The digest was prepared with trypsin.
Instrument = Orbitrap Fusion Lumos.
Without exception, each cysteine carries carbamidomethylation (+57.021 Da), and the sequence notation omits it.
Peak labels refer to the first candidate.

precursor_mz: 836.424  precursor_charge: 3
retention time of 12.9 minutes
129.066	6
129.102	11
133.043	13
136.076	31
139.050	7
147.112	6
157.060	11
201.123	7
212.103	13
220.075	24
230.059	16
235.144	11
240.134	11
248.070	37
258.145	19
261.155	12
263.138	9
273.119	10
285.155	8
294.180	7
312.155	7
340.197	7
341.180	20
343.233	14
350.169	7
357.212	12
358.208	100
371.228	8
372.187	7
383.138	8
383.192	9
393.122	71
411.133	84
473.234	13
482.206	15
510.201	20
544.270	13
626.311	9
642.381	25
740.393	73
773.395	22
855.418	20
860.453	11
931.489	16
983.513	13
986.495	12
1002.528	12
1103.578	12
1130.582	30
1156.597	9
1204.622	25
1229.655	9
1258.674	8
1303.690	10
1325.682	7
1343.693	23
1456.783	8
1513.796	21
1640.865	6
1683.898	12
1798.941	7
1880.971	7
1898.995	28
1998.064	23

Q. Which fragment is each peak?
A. 129.102 = y(1)-H2O | 133.043 = a(1) | 136.076 = immonium Y | 147.112 = y(1) | 201.123 = internal-VT | 212.103 = internal-PN | 220.075 = a(2) | 230.059 = b(2)-H2O | 235.144 = internal-YV-CO | 248.070 = b(2) | 261.155 = y(2) | 263.138 = internal-YV | 273.119 = internal-TNG | 285.155 = internal-NGL | 312.155 = internal-DPV | 340.197 = y(3)-H2O | 341.180 = y(3)-NH3 | 350.169 = internal-SYV | 358.208 = y(3) | 372.187 = internal-VTNG | 383.138 = a(3) | 383.192 = internal-DPVA | 393.122 = b(3)-H2O | 411.133 = b(3) | 473.234 = y(4) | 482.206 = a(4) | 510.201 = b(4) | 544.270 = y(5) | 626.311 = y(6)-NH3 | 740.393 = y(7) | 855.418 = y(8) | 983.513 = y(9) | 1130.582 = y(10) | 1229.655 = y(11) | 1325.682 = y(12)-H2O | 1343.693 = y(12) | 1456.783 = y(13) | 1513.796 = y(14) | 1683.898 = y(16) | 1880.971 = y(18)-H2O | 1898.995 = y(18) | 1998.064 = y(19)

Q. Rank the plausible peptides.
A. CSYVVTNGLGINVFKDPVADPNK
Reliability: 0.99

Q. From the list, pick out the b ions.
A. b2, b3 and b4.

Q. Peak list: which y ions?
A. y1, y2, y3, y4, y5, y7, y8, y9, y10, y11, y12, y13, y14, y16, y18 and y19.

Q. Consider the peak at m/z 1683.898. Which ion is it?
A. It is y(16) at m/z 1683.898: the last 16 residues (GLGINVFKDPVADPNK), charge 1+.

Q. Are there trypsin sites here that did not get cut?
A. The sequence shows 1: after K15.